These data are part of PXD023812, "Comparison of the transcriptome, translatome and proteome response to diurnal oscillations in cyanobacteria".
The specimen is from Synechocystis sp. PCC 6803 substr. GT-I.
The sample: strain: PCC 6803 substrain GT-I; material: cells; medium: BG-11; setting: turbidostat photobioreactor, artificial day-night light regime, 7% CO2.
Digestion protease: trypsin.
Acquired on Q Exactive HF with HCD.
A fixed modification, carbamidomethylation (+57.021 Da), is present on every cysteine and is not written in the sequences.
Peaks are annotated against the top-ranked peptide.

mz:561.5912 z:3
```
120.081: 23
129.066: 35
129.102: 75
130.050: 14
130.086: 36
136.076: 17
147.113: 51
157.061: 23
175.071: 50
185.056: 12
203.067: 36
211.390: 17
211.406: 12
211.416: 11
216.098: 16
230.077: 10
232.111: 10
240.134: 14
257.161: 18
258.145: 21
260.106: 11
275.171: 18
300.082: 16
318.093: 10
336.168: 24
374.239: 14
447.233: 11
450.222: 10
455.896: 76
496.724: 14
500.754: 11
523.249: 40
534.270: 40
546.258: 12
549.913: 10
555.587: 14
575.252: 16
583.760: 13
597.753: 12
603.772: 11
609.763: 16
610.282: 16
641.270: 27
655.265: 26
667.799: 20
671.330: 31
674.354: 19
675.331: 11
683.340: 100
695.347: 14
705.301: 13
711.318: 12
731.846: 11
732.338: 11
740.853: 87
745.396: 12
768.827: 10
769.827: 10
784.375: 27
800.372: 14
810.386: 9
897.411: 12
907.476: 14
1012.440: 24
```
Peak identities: y1 +K 147.113, y2 +Q 275.171, y3 +V 374.239, y4 +C 534.270, y5 +H 671.330, y5(2+) 336.168, y6 +E 800.372, y7(2+) +V 450.222, y10(2+) +YRF 683.340, y10(3+) 455.896, y11(2+) +N(deam) 740.853, y12(2+) +S 784.375, y12(3+) 523.249, b2 +N(deam)S 203.067, b3 +N(deam) 318.093, b8 1012.440, b9(2+) +H 575.252, b10(2+) +C 655.265, b12(2+) +VQ 768.827, y1-H2O 129.102, y1-NH3 130.086, y2-H2O 257.161, y2-NH3 258.145, y11-H2O(2+) 731.846, y11-NH3(2+) 732.338, b2-H2O 185.056, b3-H2O 300.082, a2 175.071, precursor-H2O(3+) 555.587, int(CV-CO) 232.111, int(CV) 260.106, imm F 120.081, imm Y 136.076
Likeliest peptide: N(deam)SN(deam)YRFVEHCVQK
Reliability: 99%
Mods: deamidation on N1 and deamidation on N3 | Precursor mass error: -0.1 ppm | Cleavages seen: 10 of 12 | From protein: Phycobilisome rod-core linker polypeptide CpcG (cpcG, P73093) | Organism: Synechocystis sp. | Observed mass: 1681.752 Da